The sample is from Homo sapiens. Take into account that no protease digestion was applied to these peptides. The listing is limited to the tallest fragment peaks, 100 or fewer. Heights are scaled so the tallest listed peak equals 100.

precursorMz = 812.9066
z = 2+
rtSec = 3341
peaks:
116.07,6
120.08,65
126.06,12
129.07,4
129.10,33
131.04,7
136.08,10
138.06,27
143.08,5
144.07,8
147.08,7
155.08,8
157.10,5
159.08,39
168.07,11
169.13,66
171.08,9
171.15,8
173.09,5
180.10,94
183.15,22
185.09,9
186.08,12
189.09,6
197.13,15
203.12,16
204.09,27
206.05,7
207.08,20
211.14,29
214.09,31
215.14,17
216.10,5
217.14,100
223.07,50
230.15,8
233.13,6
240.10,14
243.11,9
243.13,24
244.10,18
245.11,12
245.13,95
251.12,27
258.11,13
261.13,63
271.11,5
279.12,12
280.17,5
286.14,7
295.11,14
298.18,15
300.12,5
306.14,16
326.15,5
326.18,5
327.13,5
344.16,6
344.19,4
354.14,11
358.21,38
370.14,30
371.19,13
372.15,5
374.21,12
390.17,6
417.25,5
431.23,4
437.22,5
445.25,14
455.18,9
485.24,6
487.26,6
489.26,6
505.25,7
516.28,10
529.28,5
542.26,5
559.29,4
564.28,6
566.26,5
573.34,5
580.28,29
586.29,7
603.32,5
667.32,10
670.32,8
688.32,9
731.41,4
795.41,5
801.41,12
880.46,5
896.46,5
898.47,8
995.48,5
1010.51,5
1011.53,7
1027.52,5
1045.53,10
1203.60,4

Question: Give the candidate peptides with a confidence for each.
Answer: LMIEQNTKSPLFM[Oxidation]G [very strong, 99%]

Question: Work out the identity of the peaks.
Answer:
a2+: 217.14
b2+: 245.13
imm(F): 120.08
y2+: 223.07
y2-CH4SO+: 159.08
b3+: 358.21
y3+: 370.14
y5+: 580.28
y3-CH4SO+: 306.14
int. SPL: 298.18
int. SPLF: 445.25
int. IEQ: 371.19
int. EQN-H2O: 354.14
y5-CH4SO+: 516.28
b9+: 1045.53
y6+: 667.32
int. PLFM[Oxidation]: 505.25
int. QNT: 344.16
int. IEQN: 485.24
b4+: 487.26
int. EQN: 372.15
y7+: 795.41
b9-H2O+: 1027.52
int. QNT-H2O: 326.15
int. SPL-H2O: 280.17
y9+: 1010.51
y8+: 896.46
y6-CH4SO+: 603.32
int. NTK: 344.19
y7-CH4SO+: 731.41
y11-CH4SO+: 1203.60
int. NTKS: 431.23

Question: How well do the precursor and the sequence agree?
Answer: -0.9 ppm, based on a calculated m/z of 812.9073.